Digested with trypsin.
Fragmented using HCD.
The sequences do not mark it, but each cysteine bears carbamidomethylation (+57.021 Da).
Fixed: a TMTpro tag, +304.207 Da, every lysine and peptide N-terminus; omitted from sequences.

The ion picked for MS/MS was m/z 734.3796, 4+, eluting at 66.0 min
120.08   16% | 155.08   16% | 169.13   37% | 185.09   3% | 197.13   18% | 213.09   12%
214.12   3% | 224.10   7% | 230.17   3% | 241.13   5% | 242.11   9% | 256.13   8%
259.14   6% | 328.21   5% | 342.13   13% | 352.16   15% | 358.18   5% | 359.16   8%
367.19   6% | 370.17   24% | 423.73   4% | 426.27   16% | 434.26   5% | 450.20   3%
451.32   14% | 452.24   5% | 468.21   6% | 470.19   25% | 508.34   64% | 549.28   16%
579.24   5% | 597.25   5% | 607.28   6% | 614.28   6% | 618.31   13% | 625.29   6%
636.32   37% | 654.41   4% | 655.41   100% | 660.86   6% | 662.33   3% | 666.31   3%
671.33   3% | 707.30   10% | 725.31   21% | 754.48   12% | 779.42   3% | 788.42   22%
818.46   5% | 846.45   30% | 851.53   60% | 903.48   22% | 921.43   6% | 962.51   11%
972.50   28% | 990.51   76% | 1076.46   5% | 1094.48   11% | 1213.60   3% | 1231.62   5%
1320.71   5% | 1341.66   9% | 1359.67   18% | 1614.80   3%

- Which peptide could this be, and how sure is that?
  EDSPLGSPGSQPGTPDEQPVFGK - 0.99

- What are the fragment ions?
  F immonium = 120.08; int. PG = 155.08; int. PV-CO = 169.13; int. SP = 185.09; int. PV = 197.13; int. PD = 213.09; int. GSP-H2O = 224.10; int. GSP = 242.11; int. PGT = 256.13; y3++ = 328.21; int. PDE = 342.13; int. PGSQ = 370.17; y5++ = 426.27; b1 = 434.26; y1 = 451.32; int. PGTPD = 468.21; int. PDEQ = 470.19; y2 = 508.34; b2 = 549.28; int. PGTPDE = 597.25; b3-H2O = 618.31; b3 = 636.32; y3 = 655.41; y9++ = 660.86; int. PDEQPV = 666.31; y4 = 754.48; y12-H2O++ = 779.42; y12++ = 788.42; a5 = 818.46; b5 = 846.45; y5 = 851.53; b6 = 903.48; a7 = 962.51; b7-H2O = 972.50; b7 = 990.51; b10-H2O = 1213.60; b10 = 1231.62; y9 = 1320.71; b11-H2O = 1341.66; b11 = 1359.67; b14 = 1614.80

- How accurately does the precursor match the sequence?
  Referenced to the computed m/z of 734.3799, the error is -0.4 ppm.

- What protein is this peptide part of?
  Ermin (Ermn, Q5EBJ4), residues 221 to 243.